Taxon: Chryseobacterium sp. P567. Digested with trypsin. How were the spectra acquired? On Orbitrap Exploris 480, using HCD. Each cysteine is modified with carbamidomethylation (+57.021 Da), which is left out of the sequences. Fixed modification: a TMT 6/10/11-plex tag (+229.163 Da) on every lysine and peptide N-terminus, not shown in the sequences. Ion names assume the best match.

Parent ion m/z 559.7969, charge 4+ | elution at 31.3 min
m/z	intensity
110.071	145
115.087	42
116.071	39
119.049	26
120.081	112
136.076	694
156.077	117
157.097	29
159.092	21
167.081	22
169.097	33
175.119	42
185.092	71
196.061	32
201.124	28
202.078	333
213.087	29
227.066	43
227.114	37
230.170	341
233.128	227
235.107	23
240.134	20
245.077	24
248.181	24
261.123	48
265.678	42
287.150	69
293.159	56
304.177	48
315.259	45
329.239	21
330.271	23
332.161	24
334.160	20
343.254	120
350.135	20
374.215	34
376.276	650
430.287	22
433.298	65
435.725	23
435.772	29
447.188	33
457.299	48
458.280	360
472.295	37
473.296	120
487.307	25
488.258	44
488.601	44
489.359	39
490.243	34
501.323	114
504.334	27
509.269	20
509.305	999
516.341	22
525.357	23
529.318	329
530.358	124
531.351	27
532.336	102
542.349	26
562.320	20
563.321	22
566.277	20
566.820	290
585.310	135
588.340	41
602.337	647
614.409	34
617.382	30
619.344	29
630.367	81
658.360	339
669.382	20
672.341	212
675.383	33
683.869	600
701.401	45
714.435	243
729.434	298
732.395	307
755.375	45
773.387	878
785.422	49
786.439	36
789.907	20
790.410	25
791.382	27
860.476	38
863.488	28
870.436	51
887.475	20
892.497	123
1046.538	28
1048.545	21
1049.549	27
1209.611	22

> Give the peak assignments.
120.081 immonium F, 136.076 immonium Y, 157.097 int. PS-CO, 167.081 int. PS-H2O, 185.092 int. PS, 213.087 int. DP, 227.066 int. ED-H2O, 230.170 whole tag, 233.128 int. PY-CO, 235.107 int. YA, 245.077 int. ED, 261.123 int. PY, 265.678 y3^2, 304.177 int. FR, 315.259 a1, 332.161 int. PYA, 343.254 b1, 350.135 int. YAD, 376.276 y1, 430.287 a2, 433.298 y2, 435.772 y6^2, 447.188 int. DPYA, 458.280 b2, 488.258 int. FRPS, 488.601 y11^3, 490.243 int. ADFR, 501.323 a3, 509.305 y7^2, 529.318 b3, 566.820 y8^2, 602.337 y9^2, 617.382 y4, 630.367 a4, 658.360 b4, 683.869 y10^2, 714.435 y5, 732.395 y11^2, 755.375 b5-H2O, 773.387 b5, 789.907 y12^2, 790.410 y12^2 isotope, 870.436 b6

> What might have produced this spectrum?
IN[+0.9840]AEDPYADFRPSPGK
Assignment confidence: 0.99